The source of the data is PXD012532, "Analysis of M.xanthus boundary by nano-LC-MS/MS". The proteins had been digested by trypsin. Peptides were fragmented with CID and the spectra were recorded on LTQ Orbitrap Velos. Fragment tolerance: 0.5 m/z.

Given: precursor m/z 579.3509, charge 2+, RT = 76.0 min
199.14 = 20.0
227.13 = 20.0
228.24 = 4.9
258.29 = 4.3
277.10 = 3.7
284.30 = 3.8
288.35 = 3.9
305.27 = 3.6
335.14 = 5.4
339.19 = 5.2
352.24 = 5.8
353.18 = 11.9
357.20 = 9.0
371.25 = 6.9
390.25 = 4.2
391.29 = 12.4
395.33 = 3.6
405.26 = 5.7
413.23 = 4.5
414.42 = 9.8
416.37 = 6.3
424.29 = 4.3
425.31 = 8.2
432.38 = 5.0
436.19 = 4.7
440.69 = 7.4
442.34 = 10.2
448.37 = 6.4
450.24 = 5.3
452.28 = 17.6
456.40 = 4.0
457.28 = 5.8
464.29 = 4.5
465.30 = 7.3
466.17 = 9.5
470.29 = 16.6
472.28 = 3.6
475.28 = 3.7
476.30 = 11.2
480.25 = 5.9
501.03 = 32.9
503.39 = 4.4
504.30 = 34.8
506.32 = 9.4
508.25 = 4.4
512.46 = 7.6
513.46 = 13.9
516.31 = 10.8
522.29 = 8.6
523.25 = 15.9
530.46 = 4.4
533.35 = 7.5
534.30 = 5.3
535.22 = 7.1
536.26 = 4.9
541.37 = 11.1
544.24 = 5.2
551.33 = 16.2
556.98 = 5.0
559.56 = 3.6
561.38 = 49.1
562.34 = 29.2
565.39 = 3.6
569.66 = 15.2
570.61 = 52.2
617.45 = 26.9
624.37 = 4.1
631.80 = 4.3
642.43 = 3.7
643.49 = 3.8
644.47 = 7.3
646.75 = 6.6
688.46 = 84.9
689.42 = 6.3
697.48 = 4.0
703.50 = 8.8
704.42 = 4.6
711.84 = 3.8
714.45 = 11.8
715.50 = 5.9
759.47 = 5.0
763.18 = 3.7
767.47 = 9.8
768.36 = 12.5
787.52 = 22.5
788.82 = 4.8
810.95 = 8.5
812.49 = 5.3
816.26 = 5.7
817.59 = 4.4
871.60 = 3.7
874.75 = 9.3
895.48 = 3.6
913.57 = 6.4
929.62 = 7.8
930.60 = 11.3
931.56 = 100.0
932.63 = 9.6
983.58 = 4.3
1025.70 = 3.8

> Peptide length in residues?
It has 11 residues.

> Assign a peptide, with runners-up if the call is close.
LLGSVATDLIR, probability 0.99

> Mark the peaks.
- y_2, 288.35
- y_4, 516.31
- y_5, 617.45
- y_6, 688.46
- y_7, 787.52
- y_9, 931.56
- b_2, 227.13
- b_3, 284.30
- b_4, 371.25
- b_5, 470.29
- b_6, 541.37
- b_7, 642.43
- b_10, 983.58
- y_9-H2O, 913.57
- b_4-H2O, 353.18
- b_5-H2O, 452.28
- b_7-H2O, 624.37
- a_2, 199.14
- a_5, 442.34
- precursor-H2O²⁺, 570.61
- y_6 iso1, 689.42
- y_9 iso1, 932.63

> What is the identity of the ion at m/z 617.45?
The identity of the m/z 617.45 peak is y_5: the last 5 residues (TDLIR), charge 1+.

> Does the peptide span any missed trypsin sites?
Zero.

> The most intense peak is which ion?
The peak at m/z 931.56 comes from y_9, that is, the last 9 residues (GSVATDLIR), charge 1+.

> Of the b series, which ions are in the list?
b2, b3, b4, b5, b6, b7 and b10.